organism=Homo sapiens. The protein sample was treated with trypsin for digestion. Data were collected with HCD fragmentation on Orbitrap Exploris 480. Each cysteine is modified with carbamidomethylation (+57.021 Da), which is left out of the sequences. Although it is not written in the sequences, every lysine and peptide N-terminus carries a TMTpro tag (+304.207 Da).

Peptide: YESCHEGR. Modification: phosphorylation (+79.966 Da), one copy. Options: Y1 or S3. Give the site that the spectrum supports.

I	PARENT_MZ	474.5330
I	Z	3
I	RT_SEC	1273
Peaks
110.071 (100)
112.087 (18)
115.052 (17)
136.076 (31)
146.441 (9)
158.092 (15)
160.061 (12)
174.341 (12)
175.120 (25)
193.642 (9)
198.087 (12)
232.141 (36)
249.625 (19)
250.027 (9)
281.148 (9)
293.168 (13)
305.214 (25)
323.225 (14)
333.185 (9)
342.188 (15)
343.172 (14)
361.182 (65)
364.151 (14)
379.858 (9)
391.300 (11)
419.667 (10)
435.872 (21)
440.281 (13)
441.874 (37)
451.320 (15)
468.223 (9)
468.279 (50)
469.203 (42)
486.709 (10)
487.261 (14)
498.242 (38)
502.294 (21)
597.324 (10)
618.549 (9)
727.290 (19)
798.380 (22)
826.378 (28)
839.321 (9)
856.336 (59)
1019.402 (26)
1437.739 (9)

A modification at S3 accounts for b1 at 468.279 and b2 at 597.324, whereas one at Y1 does not. The site is S3, and the peptide is written YES[+79.9663]CHEGR.

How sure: 0.99
Peak labels: 110.071 (Imm-H), 112.087 (Imm-R-NH3), 136.076 (Imm-Y), 158.092 (y1-NH3), 175.120 (y1), 232.141 (y2), 249.625 (y4++), 305.214 (tag ion), 343.172 (y3-H2O), 361.182 (y3), 364.151 (y6-H3PO4++), 440.281 (a1), 441.874 (precursor-H3PO4+++), 468.279 (b1), 498.242 (y4), 597.324 (b2), 727.290 (y6-H3PO4), 826.378 (b4-H3PO4), 856.336 (y7-H3PO4)